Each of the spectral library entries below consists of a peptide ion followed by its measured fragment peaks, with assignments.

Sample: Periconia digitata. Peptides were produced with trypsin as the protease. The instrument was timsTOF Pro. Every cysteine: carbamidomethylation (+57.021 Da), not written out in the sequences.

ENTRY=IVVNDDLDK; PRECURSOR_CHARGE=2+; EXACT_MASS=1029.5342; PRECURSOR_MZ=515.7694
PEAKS
213.157|1 b2
409.692|2 y7^2
481.233|1
490.245|1 y4
529.259|1
557.261|2
574.310|1
605.266|5 y5
672.279|3
701.304|2 y6-18
702.285|4 y6-17
719.314|38 y6
730.279|2
732.280|1
771.344|3
800.365|2 y7-18
801.420|5
802.441|2
818.382|100 y7
829.387|2
837.399|1
867.377|1
917.454|27 y8
981.482|2
1031.529|3
1636.718|2
Conf.: 99%

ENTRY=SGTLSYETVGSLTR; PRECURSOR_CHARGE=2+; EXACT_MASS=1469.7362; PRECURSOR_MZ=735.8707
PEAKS
428.210|8 b5-18
446.224|6 b5
448.156|6
456.222|6
533.299|42 y5
564.276|7
573.330|24
577.217|6
585.249|5
591.276|10 b6-18
595.237|14
600.264|5
602.309|6
609.289|6 b6
618.262|13
630.329|7
632.368|21 y6
641.332|10
663.840|6 y12^2
686.416|14
703.351|8
710.318|9
726.868|12 parent-18^2
727.384|21
730.341|6
733.415|52 y7
743.436|43
756.355|13
770.363|7
788.368|6
821.366|8 b8-18
825.425|5
832.376|6
839.382|5 b8
852.412|7
856.519|7
862.455|46 y8
869.444|26
874.495|8
913.538|22
917.434|7
920.428|7 b9-18
1007.506|7 y9-18
1016.470|8
1025.523|59 y9
1027.569|9
1069.556|21
1095.532|8 y10-17
1112.551|89 y10
1115.598|21
1207.602|11 y11-18
1225.605|28
1259.654|24
1308.668|10 y12-18
1338.572|7
1342.668|12
1360.695|26
1408.672|13
1454.763|25
1470.731|50 parent
1472.773|66
1473.776|100
1474.637|12
1912.985|7
Conf.: 99%

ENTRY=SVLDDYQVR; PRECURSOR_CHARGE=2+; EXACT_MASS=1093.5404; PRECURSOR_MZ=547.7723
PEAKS
344.137|1
389.235|1
402.243|2 y3
445.717|2 y7-18^2
479.207|1
504.265|1
507.200|2
509.244|1
515.762|2
565.303|21 y4
575.297|2
605.270|1
636.337|1
680.333|36 y5
722.359|1
734.345|6
778.344|2
795.358|78 y6
805.490|3
806.433|1
890.430|2 y7-18
896.357|1
908.442|100 y7
918.407|2
973.425|1
1813.755|3
Conf.: 99%

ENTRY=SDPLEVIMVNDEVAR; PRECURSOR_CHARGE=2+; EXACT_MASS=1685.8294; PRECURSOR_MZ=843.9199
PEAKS
325.189|4
340.177|4
385.207|3
401.212|3
417.213|3
439.245|3
455.250|3
474.264|3 y4
479.214|4
509.246|4
512.267|3
526.261|7
532.750|3
542.241|34 b5
552.318|5
562.250|3
589.290|5 y5
641.307|65 b6
662.822|5
701.832|5
703.332|37 y6
708.443|5
718.396|4
721.363|5
725.343|6
733.289|4
734.375|4 y13-17^2
743.392|24
752.398|4
754.391|52 b7
764.433|4
796.420|3
802.406|30 y7
807.384|4
810.326|5
819.383|4
822.830|10
834.417|18
836.974|7
885.428|19 b8
887.430|4
933.439|69 y8
936.453|11
943.500|3
984.498|24 b9
1038.456|6
1046.522|80 y9
1077.542|4
1144.545|4
1145.594|42 y10
1146.580|5
1155.438|4
1167.606|5
1195.474|4
1247.667|4
1274.637|13 y11
1305.531|4
1391.623|8
1432.740|4
1484.773|100 y13
1518.123|4
1686.800|74
1688.654|18
1688.840|24
Conf.: 99%